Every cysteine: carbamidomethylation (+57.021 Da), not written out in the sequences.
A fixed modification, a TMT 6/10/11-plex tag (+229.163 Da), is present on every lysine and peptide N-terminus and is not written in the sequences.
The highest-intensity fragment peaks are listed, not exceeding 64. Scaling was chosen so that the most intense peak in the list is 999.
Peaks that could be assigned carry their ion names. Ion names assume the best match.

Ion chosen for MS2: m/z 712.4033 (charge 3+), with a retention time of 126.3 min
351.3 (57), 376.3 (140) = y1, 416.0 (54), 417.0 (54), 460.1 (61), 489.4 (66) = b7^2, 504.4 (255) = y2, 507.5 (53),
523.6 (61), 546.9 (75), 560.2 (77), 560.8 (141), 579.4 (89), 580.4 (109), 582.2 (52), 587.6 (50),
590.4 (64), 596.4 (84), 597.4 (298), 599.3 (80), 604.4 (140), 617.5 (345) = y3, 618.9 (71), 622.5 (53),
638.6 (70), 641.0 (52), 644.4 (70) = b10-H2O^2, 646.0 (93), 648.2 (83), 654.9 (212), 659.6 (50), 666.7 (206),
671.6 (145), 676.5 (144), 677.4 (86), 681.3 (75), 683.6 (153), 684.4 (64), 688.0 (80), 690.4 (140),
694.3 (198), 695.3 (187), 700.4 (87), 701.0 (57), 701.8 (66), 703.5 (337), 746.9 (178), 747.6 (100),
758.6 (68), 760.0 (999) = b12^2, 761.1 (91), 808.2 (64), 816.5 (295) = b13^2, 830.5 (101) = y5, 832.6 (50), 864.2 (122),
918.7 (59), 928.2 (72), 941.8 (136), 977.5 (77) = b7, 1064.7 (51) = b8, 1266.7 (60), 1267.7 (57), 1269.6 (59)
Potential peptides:
  GELGM[Oxidation]MLSLQNVIQK (low)
  GELGMM[Oxidation]LSLQNVIQK (very low)
These differ only in where the modification sits.
Source protein: Armadillo repeat-containing protein 1 (ARMC1, Q9NVT9)
Measured neutral mass: 2134.188 Da

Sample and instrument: Biological source: Homo sapiens. Experimental condition: fraction: 2. Protein cleavage by trypsin. Data were collected with CID fragmentation on Orbitrap Fusion Lumos. Fragment masses are of low resolution, good to about 0.5 m/z.